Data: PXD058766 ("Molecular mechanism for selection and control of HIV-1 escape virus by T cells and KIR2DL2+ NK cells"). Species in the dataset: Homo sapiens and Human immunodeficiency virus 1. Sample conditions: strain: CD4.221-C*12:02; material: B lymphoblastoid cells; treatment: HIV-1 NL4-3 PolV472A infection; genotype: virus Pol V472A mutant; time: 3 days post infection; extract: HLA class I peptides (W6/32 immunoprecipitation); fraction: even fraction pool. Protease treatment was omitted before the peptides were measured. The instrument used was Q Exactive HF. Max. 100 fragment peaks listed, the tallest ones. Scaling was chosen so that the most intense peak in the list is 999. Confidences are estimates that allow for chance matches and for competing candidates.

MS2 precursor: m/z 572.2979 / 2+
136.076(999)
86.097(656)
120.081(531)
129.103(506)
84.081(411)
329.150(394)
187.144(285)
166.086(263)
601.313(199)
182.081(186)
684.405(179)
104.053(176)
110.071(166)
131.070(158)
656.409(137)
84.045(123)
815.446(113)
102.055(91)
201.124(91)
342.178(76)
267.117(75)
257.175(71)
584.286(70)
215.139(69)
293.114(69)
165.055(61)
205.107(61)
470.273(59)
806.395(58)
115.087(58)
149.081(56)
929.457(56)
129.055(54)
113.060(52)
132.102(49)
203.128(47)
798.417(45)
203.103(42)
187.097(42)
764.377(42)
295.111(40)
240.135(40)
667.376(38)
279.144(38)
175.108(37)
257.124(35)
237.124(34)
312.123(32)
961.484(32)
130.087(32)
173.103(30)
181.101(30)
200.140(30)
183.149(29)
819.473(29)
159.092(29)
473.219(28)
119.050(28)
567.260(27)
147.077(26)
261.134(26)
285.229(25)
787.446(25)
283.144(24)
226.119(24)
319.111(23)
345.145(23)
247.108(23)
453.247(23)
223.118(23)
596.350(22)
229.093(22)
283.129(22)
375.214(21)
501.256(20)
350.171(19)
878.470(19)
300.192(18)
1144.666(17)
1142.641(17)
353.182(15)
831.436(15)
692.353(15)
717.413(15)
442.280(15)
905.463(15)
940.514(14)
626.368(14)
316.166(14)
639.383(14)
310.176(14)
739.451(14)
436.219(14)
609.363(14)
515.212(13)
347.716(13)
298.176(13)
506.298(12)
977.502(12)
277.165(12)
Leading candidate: TIKNNLMYF
Match confidence: 95%
PTMs: none | Calculated monoisotopic mass: 1142.5794 Da | Precursor error: +1.6 ppm | Share of listed intensity explained: 57% | Bond coverage: 4 of 8 | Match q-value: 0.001 | Protein match: Beta-1,3-galactosyltransferase 9 (B3GALT9, A8MXE2) | Species: Homo sapiens | Precursor neutral mass: 1142.581 Da | Order not shown by the fragments: T1-I2, K3-L6
Fragment matches: 84.081 -> imm(K-NH3); 86.097 -> imm(L/I); 104.053 -> imm(M); 120.081 -> imm(F); 136.076 -> imm(Y); 166.086 -> y1; 187.144 -> a2; 215.139 -> b2; 229.093 -> int(NN); 267.117 -> int(MY-CO); 295.111 -> int(MY); 329.150 -> y2; 342.178 -> int(NNL); 470.273 -> int(IKNN); 473.219 -> int(NNLM); 656.409 -> a6; 667.376 -> b6-NH3; 684.405 -> b6; 787.446 -> a7; 798.417 -> b7-NH3; 815.446 -> b7; 929.457 -> y7; 961.484 -> b8-NH3
Another precursor seems to contribute: RAFPYGNVAF, charge 2, m/z 571.29; its peaks: 237.124 -> y2; 375.214 -> b3; 692.353 -> b6; 806.395 -> b7; 905.463 -> b8